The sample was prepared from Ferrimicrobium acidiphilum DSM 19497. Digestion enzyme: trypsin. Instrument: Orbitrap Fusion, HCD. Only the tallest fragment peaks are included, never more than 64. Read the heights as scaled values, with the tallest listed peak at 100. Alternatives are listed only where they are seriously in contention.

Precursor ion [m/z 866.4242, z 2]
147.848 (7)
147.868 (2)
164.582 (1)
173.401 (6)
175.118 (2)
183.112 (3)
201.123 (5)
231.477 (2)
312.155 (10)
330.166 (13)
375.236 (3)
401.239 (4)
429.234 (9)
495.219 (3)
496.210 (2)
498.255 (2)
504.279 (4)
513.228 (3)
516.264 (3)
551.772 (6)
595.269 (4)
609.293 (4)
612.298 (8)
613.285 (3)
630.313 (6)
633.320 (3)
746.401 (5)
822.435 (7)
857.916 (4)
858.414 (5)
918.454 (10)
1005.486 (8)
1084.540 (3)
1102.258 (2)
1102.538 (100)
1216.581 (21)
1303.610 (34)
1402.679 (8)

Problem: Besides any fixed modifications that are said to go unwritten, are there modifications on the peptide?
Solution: Yes, the peptide is modified: deamidation on Q3 and deamidation on Q12.

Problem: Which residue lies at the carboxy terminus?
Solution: Residue: arginine (R).

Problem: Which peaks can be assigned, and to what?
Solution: {"175.118": "y1", "183.112": "b2-H2O", "201.123": "b2", "312.155": "b3-H2O", "330.166": "b3", "375.236": "y3", "401.239": "a4", "429.234": "b4", "498.255": "b5-H2O", "504.279": "y4", "516.264": "b5", "551.772": "y10^2", "612.298": "b6-H2O", "613.285": "b6-NH3", "630.313": "b6", "633.320": "y5", "746.401": "y6", "857.916": "prec-NH3^2", "858.414": "prec-NH3^2 M+1", "918.454": "y8", "1005.486": "y9", "1102.538": "y10", "1216.581": "y11", "1303.610": "y12", "1402.679": "y13"}

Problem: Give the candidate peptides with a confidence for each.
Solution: VTQ[+0.9840]VSNPSGDLQ[+0.9840]ESIR (0.99)

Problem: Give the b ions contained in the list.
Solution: b2, b3, b4, b5 and b6.

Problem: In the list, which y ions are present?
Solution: y1, y3, y4, y5, y6, y8, y9, y10, y11, y12 and y13.

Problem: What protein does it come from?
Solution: Cell shape-determining protein MreC (mreC, A0A0D8FXX3), residues 238 to 253.